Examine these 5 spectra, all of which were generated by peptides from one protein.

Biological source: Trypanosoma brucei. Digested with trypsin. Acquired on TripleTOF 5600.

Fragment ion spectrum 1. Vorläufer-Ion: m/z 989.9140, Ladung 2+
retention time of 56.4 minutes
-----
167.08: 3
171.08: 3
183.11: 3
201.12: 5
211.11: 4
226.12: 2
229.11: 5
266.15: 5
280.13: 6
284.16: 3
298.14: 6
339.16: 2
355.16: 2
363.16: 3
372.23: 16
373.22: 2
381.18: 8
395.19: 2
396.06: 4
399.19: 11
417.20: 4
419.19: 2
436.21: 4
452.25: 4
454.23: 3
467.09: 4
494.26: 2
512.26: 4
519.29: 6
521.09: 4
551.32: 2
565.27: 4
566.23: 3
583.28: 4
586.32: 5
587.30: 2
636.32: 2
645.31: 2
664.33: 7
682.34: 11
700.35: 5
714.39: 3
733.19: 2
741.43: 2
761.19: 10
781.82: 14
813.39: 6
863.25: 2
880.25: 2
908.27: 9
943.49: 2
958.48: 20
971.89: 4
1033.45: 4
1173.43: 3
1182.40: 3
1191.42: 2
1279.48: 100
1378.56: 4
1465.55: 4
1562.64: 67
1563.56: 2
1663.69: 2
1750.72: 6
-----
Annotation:
ion	m/z
y3 +PQK	372.23
y4 +F	519.29
y5 +Y	682.34
y6 +M	813.39
y8 +C[Methylthio]A	1033.45
y9 +C[Methylthio]	1182.40
y10 +P	1279.48
y11 +V	1378.56
y12 +S	1465.55
y13 +P	1562.64
y13++	781.82
y14 +T	1663.69
y15 +S	1750.72
b2 +EV	229.11
b4 +ST	417.20
b7 +PSV	700.35
b2-H2O	211.11
b3-H2O	298.14
b4-H2O	399.19
b6-H2O	583.28
a2	201.12
int PQ	226.12
int PSV-H2O	266.15
int PSV	284.16
int PC[Methylthio]C[Methylthio]	396.06
int PC[Methylthio]C[Methylthio]A	467.09
int PC[Methylthio]C[Methylthio]AMY	761.19
ID: EVSTPSVPC[Methylthio]C[Methylthio]AMYFPQK
Confidence in the match: confident
Other candidates: none close

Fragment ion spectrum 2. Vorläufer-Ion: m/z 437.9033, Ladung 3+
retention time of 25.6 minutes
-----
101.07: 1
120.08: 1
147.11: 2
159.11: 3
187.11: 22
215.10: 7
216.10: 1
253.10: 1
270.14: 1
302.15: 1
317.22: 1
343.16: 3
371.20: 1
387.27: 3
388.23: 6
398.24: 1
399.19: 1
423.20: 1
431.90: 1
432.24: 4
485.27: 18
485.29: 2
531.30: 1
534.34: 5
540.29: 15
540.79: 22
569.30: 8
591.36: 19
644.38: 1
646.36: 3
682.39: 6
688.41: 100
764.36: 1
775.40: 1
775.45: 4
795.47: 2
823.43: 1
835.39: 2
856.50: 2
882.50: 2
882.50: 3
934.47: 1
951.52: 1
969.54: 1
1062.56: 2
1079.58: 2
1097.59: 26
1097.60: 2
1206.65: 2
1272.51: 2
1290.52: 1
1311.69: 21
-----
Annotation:
ion	m/z
y1 +K	147.11
y3 +AV	317.22
y3++	159.11
y4 +D	432.24
y5 +H	569.30
y6 +I	682.39
y7 +L	795.47
y7++	398.24
y8 +S	882.50
y9 +S	969.54
y9++	485.27
y10 +Q	1097.59
b2 +DV	215.10
b3 +Q	343.16
y9-H2O	951.52
y10-H2O	1079.58
y10-H2O++	540.29
y10-NH3++	540.79
a2	187.11
precursor-H2O+++	431.90
precursor	1311.69
int QS	216.10
int HD	253.10
int HDAV	423.20
imm Q	101.07
ID: DVQSSLIHDAVK
Confidence in the match: confident
Other candidates: none close

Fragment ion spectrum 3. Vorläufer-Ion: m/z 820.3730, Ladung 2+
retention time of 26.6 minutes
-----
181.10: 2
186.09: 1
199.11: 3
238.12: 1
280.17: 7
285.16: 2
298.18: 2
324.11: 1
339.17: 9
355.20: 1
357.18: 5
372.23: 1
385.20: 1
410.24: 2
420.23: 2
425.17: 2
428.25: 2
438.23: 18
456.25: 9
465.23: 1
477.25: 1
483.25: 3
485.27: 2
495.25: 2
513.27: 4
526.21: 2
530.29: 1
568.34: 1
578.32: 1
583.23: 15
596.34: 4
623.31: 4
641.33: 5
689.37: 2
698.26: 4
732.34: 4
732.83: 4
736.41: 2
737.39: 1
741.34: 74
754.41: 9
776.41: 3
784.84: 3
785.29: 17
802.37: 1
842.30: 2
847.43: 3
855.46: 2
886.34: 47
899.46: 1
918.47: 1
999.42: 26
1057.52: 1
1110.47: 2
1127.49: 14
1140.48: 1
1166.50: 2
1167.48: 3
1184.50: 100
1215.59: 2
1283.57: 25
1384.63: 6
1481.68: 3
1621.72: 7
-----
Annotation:
ion	m/z
y2 +C[Methylthio]R	324.11
y3 +T	425.17
y4 +T	526.21
y5 +G	583.23
y6 +D	698.26
y7 +S	785.29
y8 +T	886.34
y9 +I	999.42
y10 +Q	1127.49
y11 +G	1184.50
y12 +V	1283.57
y13 +T	1384.63
y14 +P	1481.68
y14++	741.34
y15++ +S	784.84
b4	357.18
b5 +V	456.25
b6 +G	513.27
b7 +Q	641.33
b8 +I	754.41
b9 +T	855.46
b11 +SD	1057.52
b13 +GT	1215.59
y10-NH3	1110.47
y11-H2O	1166.50
y11-NH3	1167.48
y14-H2O++	732.34
y14-NH3++	732.83
b3-H2O	238.12
b4-H2O	339.17
b5-H2O	438.23
b6-H2O	495.25
b7-H2O	623.31
b8-H2O	736.41
b8-NH3	737.39
a5	428.25
a6	485.27
int PT-H2O	181.10
int GQ	186.09
int PT	199.11
int PTV-H2O	280.17
int VGQ	285.16
int PTV	298.18
int PTVG	355.20
int SPTV	385.20
int PTVGQ	483.25
int PTVGQI	596.34
ID: ASPTVGQITSDGTTC[Methylthio]R
Confidence in the match: confident
Other candidates: none close

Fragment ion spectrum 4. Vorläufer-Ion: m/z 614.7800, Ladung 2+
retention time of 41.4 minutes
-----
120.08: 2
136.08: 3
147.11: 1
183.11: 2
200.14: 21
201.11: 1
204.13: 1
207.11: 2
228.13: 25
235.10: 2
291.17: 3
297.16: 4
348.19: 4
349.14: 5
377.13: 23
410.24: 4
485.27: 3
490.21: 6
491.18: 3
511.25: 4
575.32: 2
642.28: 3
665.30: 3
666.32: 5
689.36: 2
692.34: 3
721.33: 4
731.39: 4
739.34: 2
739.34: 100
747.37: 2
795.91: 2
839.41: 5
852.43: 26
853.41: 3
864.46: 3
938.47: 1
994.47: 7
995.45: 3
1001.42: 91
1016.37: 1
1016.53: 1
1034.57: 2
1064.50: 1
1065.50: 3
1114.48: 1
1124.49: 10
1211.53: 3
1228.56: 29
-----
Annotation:
ion	m/z
y1 +K	147.11
y2 +G	204.13
y3 +S	291.17
y4 +G	348.19
y5 +Y	511.25
y6 +M	642.28
y7 +P	739.34
y8 +L	852.43
y9 +C[Methylthio]	1001.42
y10 +L	1114.48
b2 +NL	228.13
b3 +C[Methylthio]	377.13
b4 +L	490.21
y7-H2O	721.33
a2	200.14
a3	349.14
precursor	1228.56
int C[Methylthio]LPM	491.18
imm Y	136.08
ID: NLC[Methylthio]LPMYGSGK
Confidence in the match: confident
Other candidates: none close

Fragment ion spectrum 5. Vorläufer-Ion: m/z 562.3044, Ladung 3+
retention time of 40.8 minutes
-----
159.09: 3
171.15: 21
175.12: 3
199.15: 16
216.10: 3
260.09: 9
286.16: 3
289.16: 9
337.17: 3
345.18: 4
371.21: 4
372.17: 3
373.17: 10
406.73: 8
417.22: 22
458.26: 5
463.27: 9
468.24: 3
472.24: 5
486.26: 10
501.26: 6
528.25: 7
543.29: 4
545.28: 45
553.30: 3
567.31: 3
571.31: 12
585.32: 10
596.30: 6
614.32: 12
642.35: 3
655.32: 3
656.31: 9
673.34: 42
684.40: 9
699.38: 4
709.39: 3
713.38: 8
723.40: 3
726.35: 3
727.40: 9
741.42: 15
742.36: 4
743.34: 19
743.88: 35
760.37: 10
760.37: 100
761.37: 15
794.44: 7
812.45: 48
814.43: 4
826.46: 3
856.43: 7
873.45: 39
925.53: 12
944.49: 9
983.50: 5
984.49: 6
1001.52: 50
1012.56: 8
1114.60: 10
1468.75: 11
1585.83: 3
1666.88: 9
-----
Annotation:
ion	m/z
y1 +R	175.12
y2 +N	289.16
y3 +Q	417.22
y4 +Q	545.28
y5 +Q	673.34
y5++	337.17
y6 +S	760.37
y7 +L	873.45
y8 +A	944.49
y9 +G	1001.52
y9++	501.26
y10 +L	1114.60
y14++	743.88
y15 +V	1585.83
b2 +VV	199.15
b6	571.31
b7 +L	684.40
b8 +G	741.42
b9 +A	812.45
b10 +L	925.53
b11 +S	1012.56
y4-NH3	528.25
y5-NH3	656.31
y6-H2O	742.36
y6-NH3	743.34
y6-NH3++	372.17
y7-NH3	856.43
y9-H2O	983.50
y9-NH3	984.49
y14-H2O	1468.75
b6-H2O	553.30
b8-H2O	723.40
b9-H2O	794.44
a2	171.15
int SQ	216.10
int SGD	260.09
int SGDL	373.17
y6 iso1	761.37
ID: VVSGDLLGALSQQQNR
Confidence in the match: confident
Other candidates: none close

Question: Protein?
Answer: C3H1-type domain-containing protein (Tb07.13M20.790, Q57Y78).

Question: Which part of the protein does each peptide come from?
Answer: DVQSSLIHDAVK (200-211), VVSGDLLGALSQQQNR (447-462), ASPTVGQITSDGTTCR (518-533), EVSTPSVPCCAMYFPQK (599-615), NLCLPMYGSGK (685-695).

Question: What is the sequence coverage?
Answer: Of 708 residues, they cover 72 (10%).